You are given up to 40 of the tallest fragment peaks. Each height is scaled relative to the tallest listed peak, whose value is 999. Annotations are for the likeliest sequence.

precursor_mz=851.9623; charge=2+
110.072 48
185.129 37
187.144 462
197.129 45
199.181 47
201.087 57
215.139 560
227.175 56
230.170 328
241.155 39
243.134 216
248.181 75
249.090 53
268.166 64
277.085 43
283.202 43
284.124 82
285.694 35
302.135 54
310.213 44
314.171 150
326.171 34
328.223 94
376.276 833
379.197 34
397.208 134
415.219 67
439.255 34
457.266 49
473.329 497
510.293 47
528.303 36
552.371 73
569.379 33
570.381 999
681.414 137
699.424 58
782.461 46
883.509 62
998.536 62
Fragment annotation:
570.381 → y3
376.276 → y1
215.139 → b2
473.329 → y2
187.144 → a2
230.170 → intact tag
243.134 → internal IE
314.171 → internal IEA
681.414 → y4-H2O
328.223 → b3
552.371 → y3-H2O
998.536 → y7-CH4SO
883.509 → y6-CH4SO
699.424 → y4
201.087 → internal EA
227.175 → internal LI
249.090 → internal TM[+15.9949]
457.266 → b4
199.181 → internal LI-CO
510.293 → b5-H2O
782.461 → y5-CH4SO
197.129 → b2-H2O
310.213 → b3-H2O
277.085 → internal M[+15.9949]E
185.129 → internal AL
528.303 → b5
439.255 → b4-H2O
Interpretation: TLIEALDTM[+15.9949]EPPK[+229.1629]
How sure: confident
Not ruled out: -
PTMs: oxidation on M9 and a TMT 6/10/11-plex tag on K13
Molecular formula: C72[13C]4H128N15[15N]O25S
Precursor error: +2.3 ppm
Explained intensity: 87%
Bonds covered: 8 of 12
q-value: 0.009

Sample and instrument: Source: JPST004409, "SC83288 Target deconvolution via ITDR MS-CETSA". The sample under study is from Plasmodium falciparum. The sample: run type: fraction series; material: live cells; treatment: SC83288 dose series and vehicle (DMSO); thermal challenge temperature: 37 °C; TMT channels: 10-point SC83288 concentration range and DMSO; fraction: 8. Protease: trypsin. Fragment spectra were generated by HCD and measured on Q Exactive.